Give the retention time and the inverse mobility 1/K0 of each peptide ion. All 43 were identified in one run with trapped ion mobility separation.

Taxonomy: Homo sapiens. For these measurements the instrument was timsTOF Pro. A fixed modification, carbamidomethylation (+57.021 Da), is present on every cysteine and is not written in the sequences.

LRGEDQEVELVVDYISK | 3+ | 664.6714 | 77.5 min | 0.857
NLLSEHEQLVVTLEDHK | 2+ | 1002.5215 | 59.9 min | 1.210
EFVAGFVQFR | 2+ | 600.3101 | 71.3 min | 0.928
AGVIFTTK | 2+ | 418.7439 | 35.8 min | 0.762
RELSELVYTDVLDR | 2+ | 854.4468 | 66.5 min | 1.094
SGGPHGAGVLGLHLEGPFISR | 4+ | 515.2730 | 67.0 min | 0.859
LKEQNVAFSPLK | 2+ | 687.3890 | 41.7 min | 0.999
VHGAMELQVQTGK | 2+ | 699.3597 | 31.8 min | 0.971
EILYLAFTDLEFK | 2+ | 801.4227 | 56.4 min | 1.097
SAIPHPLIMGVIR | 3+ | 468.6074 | 63.2 min | 0.827
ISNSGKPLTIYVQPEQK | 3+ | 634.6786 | 43.2 min | 0.845
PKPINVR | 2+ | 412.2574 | 10.3 min | 0.765
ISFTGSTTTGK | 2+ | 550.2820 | 31.1 min | 0.882
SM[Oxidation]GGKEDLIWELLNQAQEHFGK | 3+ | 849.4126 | 93.9 min | 1.055
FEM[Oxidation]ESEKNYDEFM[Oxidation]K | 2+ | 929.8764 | 35.2 min | 1.091
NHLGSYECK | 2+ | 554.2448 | 11.7 min | 0.867
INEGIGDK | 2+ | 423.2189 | 18.9 min | 0.774
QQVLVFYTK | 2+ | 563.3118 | 53.6 min | 0.907
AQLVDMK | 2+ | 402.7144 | 29.5 min | 0.769
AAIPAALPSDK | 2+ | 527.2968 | 42.0 min | 0.866
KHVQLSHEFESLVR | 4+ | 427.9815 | 39.2 min | 0.805
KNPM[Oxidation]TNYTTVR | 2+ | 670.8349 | 18.2 min | 0.940
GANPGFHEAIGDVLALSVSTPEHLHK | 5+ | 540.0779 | 73.0 min | 0.840
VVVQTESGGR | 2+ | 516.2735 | 17.9 min | 0.832
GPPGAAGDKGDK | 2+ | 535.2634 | 9.3 min | 0.845
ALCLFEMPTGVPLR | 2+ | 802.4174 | 89.6 min | 1.047
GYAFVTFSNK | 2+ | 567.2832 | 54.4 min | 0.877
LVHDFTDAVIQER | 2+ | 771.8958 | 50.6 min | 1.025
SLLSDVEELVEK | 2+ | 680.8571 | 95.4 min | 0.979
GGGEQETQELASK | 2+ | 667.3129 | 22.4 min | 0.937
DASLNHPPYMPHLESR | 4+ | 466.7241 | 47.7 min | 0.821
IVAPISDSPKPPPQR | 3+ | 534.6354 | 36.9 min | 0.882
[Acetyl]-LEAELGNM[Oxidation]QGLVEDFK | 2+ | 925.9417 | 57.2 min | 1.139
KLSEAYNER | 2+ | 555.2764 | 14.9 min | 0.877
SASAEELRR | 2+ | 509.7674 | 10.5 min | 0.825
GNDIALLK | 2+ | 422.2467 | 42.0 min | 0.783
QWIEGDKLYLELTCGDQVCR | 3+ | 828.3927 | 77.1 min | 0.951
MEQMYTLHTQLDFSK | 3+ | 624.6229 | 60.0 min | 0.907
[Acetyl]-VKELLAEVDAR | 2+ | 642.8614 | 89.8 min | 0.925
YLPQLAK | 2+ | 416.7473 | 37.4 min | 0.784
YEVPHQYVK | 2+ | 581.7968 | 30.2 min | 0.916
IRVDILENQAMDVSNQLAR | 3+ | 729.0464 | 74.4 min | 0.903
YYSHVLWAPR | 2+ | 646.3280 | 44.9 min | 0.979